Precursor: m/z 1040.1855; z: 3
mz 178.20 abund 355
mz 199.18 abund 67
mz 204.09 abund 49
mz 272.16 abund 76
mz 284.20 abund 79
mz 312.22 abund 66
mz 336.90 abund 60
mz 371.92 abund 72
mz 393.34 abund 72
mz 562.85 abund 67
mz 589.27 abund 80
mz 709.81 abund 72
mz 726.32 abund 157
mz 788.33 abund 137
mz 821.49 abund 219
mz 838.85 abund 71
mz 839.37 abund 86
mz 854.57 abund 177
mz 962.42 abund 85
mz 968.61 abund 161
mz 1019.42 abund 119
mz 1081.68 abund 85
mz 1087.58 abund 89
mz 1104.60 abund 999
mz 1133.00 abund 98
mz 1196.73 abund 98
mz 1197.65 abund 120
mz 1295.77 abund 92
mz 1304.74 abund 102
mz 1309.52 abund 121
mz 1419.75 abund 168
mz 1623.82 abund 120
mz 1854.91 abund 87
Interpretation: SAIEGMHPNQEDHETFVDINPLTGIILK
Confidence: 90%
Mods: none
Monoisotopic mass: 3117.5441 Da
Share of listed intensity explained: 30%
Bond coverage: 10 of 27
What each peak is:
y8	854.57
y9	968.61
b7	726.32
b14^2+	788.33
b18^2+	1019.42
y11	1196.73
b20^2+	1133.00
y12	1295.77
y10	1081.68
b6	589.27
b3	272.16
b15^2+	838.85

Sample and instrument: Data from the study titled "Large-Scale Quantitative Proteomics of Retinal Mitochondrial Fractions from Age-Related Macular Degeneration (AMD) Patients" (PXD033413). Taxonomy: Homo sapiens. Sample conditions: material: retinal pigment epithelium, organelle-enriched fraction; clinical group: early AMD (Minnesota Grading System stage 2). Proteins were subjected to digestion with trypsin. MS used: Orbitrap Fusion Lumos.